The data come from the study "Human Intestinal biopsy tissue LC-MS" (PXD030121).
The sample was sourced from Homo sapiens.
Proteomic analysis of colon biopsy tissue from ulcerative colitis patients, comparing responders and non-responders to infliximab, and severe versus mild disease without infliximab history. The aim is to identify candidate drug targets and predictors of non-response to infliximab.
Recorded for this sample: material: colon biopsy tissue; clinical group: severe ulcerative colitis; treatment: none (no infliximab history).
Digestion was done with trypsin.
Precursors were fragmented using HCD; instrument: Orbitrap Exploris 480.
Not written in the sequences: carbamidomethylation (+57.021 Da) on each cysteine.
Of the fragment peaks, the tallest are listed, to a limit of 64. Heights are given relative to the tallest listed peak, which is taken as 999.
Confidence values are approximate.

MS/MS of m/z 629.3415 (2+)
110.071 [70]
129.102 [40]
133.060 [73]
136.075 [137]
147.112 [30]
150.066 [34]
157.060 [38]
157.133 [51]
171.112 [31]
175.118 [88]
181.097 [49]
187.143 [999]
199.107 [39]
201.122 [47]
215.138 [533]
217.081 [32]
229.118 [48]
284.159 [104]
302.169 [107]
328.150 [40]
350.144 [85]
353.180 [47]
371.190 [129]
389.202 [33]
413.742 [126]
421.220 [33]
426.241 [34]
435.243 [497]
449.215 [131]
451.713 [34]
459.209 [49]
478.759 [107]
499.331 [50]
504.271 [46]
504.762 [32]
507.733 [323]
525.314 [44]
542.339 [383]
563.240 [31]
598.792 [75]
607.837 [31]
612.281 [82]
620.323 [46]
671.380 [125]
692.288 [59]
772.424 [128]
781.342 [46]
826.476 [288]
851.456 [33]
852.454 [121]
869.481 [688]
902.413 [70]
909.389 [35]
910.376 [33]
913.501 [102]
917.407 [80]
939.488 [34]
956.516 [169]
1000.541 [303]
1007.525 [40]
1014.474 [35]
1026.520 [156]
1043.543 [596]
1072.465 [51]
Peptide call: TLSSPTEPVK(carb)R
P(correct): 90%
Modified residues: carbamylation on K10; Calculated mass: 1256.6725 Da; Precursor mass error: -3.2 ppm; Explained intensity: 64%; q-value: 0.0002; Source protein: Proteasome subunit beta type-10 (PSMB10, P40306); Taxon: Homo sapiens; Order taken from the database: T1-L2, P8-K10
Assignments:
| m/z | ion |
|---|---|
| 187.143 | a2 |
| 869.481 | y7 |
| 1043.543 | y9 |
| 215.138 | b2 |
| 435.243 | y7++ |
| 542.339 | y4 |
| 956.516 | y8 |
| 1026.520 | y9-NH3 |
| 371.190 | b4-H2O |
| 772.424 | y6 |
| 671.380 | y5 |
| 852.454 | y7-NH3 |
| 478.759 | y8++ |
| 302.169 | b3 |
| 284.159 | b3-H2O |
| 175.118 | y1 |
| 181.097 | internal PT-H2O |
| 201.122 | internal LS |
| 525.314 | y4-NH3 |
| 328.150 | internal PTE |
| 199.107 | internal PT |
| 426.241 | y7-H2O++ |
| 939.488 | y8-NH3 |
| 389.202 | b4 |
| 171.112 | internal PT-CO |